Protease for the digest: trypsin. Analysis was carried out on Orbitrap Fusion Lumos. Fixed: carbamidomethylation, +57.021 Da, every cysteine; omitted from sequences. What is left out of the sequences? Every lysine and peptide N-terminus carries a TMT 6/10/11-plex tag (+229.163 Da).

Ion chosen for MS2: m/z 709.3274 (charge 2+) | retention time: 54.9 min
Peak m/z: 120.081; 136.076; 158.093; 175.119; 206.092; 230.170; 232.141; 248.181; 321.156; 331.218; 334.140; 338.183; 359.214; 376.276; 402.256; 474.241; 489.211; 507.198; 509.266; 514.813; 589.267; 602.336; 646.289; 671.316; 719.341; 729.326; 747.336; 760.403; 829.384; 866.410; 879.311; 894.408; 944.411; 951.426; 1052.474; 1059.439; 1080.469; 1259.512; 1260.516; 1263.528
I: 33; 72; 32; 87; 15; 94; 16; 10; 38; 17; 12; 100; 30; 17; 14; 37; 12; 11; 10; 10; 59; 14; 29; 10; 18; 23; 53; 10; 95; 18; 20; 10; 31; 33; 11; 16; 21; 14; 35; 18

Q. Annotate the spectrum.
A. {"y1 +R": 175.119, "y2 +Y": 338.183, "y5 +FGE": 671.316, "y7 +GT": 829.384, "y8 +D": 944.411, "y9 +D": 1059.439, "b1 +E": 359.214, "b2 +D": 474.241, "b3 +D": 589.267, "b4 +G": 646.289, "b5 +T": 747.336, "b6 +F": 894.408, "b7 +G": 951.426, "b8 +E": 1080.469, "y1-NH3": 158.093, "y2-NH3": 321.156, "b5-H2O": 729.326, "a1": 331.218, "a5": 719.341, "a6": 866.410, "a8": 1052.474, "internal FGE": 334.140, "imm F": 120.081, "imm Y": 136.076, "whole tag": 230.170}

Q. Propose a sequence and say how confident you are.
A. EDDGTFGEYR (0.99)